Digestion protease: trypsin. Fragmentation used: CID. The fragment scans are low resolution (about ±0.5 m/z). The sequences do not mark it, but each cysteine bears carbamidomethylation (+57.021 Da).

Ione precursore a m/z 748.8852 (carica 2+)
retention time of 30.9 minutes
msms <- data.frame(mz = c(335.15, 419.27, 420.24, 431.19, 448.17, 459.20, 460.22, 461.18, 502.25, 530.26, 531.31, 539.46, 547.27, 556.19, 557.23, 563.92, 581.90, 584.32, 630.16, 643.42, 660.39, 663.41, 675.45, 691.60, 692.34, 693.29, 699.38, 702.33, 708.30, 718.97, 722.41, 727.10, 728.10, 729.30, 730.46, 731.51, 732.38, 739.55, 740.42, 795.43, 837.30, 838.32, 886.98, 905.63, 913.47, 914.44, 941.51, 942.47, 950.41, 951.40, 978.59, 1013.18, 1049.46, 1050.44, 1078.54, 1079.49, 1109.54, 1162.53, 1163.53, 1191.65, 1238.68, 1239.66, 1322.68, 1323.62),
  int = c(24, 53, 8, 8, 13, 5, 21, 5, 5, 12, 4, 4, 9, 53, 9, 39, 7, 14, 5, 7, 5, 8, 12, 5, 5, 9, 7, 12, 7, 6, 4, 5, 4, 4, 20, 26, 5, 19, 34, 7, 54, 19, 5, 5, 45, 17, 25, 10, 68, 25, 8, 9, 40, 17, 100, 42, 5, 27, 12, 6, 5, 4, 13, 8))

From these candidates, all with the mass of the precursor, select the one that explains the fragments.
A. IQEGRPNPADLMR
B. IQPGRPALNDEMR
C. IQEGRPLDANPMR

Choice A (IQEGRPNPADLMR). Ion matches (b and y): 11 for A, 4 for B and 6 for C.

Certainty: very high
Fragment matches: 1078.54 = b10, 419.27 = y3, 913.47 = y8, 1079.49 = b10 iso1, 563.92 = y10^2, 914.44 = y8 iso1, 584.32 = b5, 1322.68 = b12, 702.33 = y6, 1323.62 = b12 iso1, 420.24 = y3 iso1, 663.41 = b6-H2O, 795.43 = b7, 1191.65 = b11, 1238.68 = y11-NH3, 1109.54 = y10-NH3, 692.34 = y12^2, 1239.66 = y11-NH3 iso1